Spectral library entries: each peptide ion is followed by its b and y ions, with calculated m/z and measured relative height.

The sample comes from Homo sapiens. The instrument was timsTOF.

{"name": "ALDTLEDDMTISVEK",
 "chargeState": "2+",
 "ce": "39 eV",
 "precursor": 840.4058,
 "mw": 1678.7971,
 "peak_list": [[276.155,29,"y2"],[300.155,75,"b3"],[375.224,15,"y3"],[401.203,100,"b4"],[462.256,94,"y4"],[514.287,39,"b5"],[575.340,15,"y5"],[643.330,24,"b6"],[676.388,34,"y6"],[758.357,21,"b7"],[807.428,15,"y7"],[873.384,19,"b8"],[922.455,15,"y8"],[1004.424,42,"b9"],[1037.482,30,"y9"],[1105.472,15,"b10"],[1166.525,38,"y10"],[1218.556,12,"b11"],[1279.609,38,"y11"],[1305.588,25,"b12"],[1380.656,28,"y12"],[1404.656,14,"b13"],[1495.683,16,"y13"]]}

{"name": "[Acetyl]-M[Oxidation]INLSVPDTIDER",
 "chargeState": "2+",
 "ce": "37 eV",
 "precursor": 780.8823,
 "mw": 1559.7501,
 "peak_list": [[304.162,21,"y2"],[417.180,15,"b3"],[530.264,17,"b4"],[532.273,16,"y4"],[617.296,21,"b5"],[633.320,15,"y5"],[748.347,11,"y6"],[813.417,11,"b7"],[845.400,100,"y7"],[944.468,8,"y8"],[1031.500,14,"y9"],[1144.584,14,"y10"],[1258.627,7,"y11"]]}

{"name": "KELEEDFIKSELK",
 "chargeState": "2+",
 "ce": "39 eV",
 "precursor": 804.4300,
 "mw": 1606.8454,
 "peak_list": [[371.229,87,"b3"],[476.271,50,"y4"],[604.366,74,"y5"],[629.314,100,"b5"],[717.451,54,"y6"],[744.341,64,"b6"],[891.409,50,"b7"],[979.546,57,"y8"],[1004.494,34,"b8"],[1108.589,45,"y9"],[1237.631,55,"y10"],[1350.715,48,"y11"],[1479.758,41,"y12"]]}

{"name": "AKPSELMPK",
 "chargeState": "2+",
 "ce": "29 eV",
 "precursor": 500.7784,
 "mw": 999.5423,
 "peak_list": [[200.139,23,"b2"],[244.166,26,"y2"],[375.206,24,"y3"],[513.267,18,"b5"],[617.333,21,"y5"],[704.365,22,"y6"],[757.391,15,"b7"],[801.417,100,"y7"]]}

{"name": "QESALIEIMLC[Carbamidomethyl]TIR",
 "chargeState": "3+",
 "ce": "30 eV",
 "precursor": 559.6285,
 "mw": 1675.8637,
 "peak_list": [[529.262,59,"b5"],[642.346,100,"b6"],[662.365,83,"y5"],[771.388,76,"b7"],[793.406,69,"y6"],[884.472,71,"b8"],[906.490,71,"y7"],[1015.513,91,"b9"]]}

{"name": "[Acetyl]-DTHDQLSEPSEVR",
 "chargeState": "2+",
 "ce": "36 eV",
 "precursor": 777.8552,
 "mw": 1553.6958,
 "peak_list": [[396.151,22,"b3"],[403.230,36,"y3"],[511.178,46,"b4"],[587.315,70,"y5"],[639.237,58,"b5"],[752.321,76,"b6"],[803.389,51,"y7"],[839.353,42,"b7"],[916.473,100,"y8"],[968.396,56,"b8"],[1044.532,53,"y9"],[1152.480,40,"b10"],[1159.559,32,"y10"],[1281.523,26,"b11"],[1380.591,40,"b12"]]}

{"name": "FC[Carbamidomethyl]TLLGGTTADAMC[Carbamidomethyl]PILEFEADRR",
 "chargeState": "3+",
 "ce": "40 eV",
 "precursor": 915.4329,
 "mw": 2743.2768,
 "peak_list": [[259.146,31,"y4++"],[308.106,19,"b2"],[331.220,26,"y2"],[409.154,32,"b3"],[517.284,12,"y4"],[522.238,100,"b4"],[574.807,44,"y9++"],[623.333,28,"y10++"],[635.322,48,"b5"],[692.344,7,"b6"],[703.348,26,"y11++"],[749.365,18,"b7"],[768.869,39,"y12++"],[804.387,30,"y13++"],[850.413,21,"b8"],[861.901,22,"y14++"],[947.943,33,"y16++"],[998.467,38,"y17++"],[1026.978,34,"y18++"],[1055.488,86,"y19++"],[1112.030,79,"y20++"],[1168.572,21,"y21++"],[1219.096,80,"y22++"],[1245.659,26,"y10"]]}

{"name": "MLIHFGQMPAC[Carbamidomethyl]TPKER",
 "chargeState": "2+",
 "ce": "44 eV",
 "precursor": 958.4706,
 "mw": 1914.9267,
 "peak_list": [[861.425,44,"y7"],[958.464,65,"b8"],[958.477,100,"y8"],[1055.516,31,"b9"],[1089.518,21,"y9"]]}